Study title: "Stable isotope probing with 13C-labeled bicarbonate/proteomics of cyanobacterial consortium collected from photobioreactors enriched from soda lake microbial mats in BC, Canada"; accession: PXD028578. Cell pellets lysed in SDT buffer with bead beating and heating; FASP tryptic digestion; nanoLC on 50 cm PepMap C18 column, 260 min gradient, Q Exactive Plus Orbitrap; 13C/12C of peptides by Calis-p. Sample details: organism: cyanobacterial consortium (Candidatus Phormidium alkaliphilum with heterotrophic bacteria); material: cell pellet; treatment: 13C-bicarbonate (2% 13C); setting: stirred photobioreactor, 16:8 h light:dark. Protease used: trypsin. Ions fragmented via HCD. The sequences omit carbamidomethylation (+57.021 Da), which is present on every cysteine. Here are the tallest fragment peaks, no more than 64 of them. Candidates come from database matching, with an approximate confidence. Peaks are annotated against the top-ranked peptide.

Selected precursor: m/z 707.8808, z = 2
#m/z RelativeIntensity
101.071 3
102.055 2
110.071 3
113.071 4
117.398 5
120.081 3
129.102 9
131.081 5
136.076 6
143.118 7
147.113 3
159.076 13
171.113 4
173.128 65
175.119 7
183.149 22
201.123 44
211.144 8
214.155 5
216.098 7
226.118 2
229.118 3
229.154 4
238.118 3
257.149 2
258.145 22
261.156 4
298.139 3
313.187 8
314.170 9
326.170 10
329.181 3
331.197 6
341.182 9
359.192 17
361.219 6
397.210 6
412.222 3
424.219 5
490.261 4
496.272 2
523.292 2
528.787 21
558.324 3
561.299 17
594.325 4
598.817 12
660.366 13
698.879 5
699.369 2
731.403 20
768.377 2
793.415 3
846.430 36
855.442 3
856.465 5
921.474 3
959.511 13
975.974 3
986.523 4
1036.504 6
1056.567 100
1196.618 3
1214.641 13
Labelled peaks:
1056.567	y10
173.128	a2
201.123	b2
846.430	y8
258.145	b3
183.149	internal PI-CO
528.787	y10(2+)
731.403	y7
359.192	b4
561.299	y5
1214.641	y12
159.076	internal GT
959.511	y9
660.366	y6
598.817	y12-H2O(2+)
326.170	internal PID
341.182	b4-H2O
211.144	internal PI
175.119	y1
143.118	internal LG-CO
397.210	internal PIDA
361.219	y3
331.197	a4
131.081	internal GT-CO
698.879	precursor-H2O(2+)
490.261	y4
171.113	internal LG
1196.618	y12-H2O
229.118	internal ID
102.055	Imm-E
699.369	precursor-NH3(2+)
Suggested sequence: SLGTPIDAVAESVR
Estimated probability: 99%
Competing matches: none found
Modifications: none; Precursor error: +0.5 ppm; Cleavages seen: 11 of 13; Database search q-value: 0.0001; Neutral mass: 1413.747 Da; Stretches of unproven order: S1-L2, S12-V13